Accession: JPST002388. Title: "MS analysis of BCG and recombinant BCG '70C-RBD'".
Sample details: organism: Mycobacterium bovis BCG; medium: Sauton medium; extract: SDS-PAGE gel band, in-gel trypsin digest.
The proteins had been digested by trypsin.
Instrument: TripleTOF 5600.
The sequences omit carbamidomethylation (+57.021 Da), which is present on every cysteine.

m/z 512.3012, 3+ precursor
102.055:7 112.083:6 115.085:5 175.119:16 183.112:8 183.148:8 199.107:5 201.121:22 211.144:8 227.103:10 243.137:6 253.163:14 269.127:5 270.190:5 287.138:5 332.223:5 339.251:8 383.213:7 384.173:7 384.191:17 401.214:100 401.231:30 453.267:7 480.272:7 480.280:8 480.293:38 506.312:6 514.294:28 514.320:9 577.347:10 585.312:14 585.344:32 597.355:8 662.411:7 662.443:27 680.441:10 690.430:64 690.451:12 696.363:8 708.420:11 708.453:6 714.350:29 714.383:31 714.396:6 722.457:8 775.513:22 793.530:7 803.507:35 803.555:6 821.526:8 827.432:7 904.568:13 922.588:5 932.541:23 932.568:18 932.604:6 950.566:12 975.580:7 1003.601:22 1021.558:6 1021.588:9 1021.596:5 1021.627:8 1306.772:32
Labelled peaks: {"a1": 102.055, "y1": 175.119, "int. PL-CO": 183.148, "int. PE-CO": 199.107, "a2": 201.121, "int. PL": 211.144, "int. PE": 227.103, "int. LE": 243.137, "int. LR": 270.190, "y2-NH3": 287.138, "y3-H2O": 383.213, "y3-NH3": 384.191, "y3": 401.214, "int. PLLE": 453.267, "b4-H2O": 480.293, "p-H2O+++": 506.312, "y4": 514.294, "b5-H2O": 577.347, "y5": 585.344, "y10++": 597.355, "a6": 680.441, "b6-H2O": 690.430, "y6-H2O": 696.363, "b6": 708.453, "y6": 714.383, "a7": 793.530, "b7-H2O": 803.507, "b7": 821.526, "y7": 827.432, "b8-H2O": 932.568, "b8": 950.566, "b9-H2O": 1003.601, "b9": 1021.596, "y11": 1306.772}
Match: EVLRPLLEALPER (99%)
Molecular formula: C69H119N19O20
Measured neutral mass: 1533.882 Da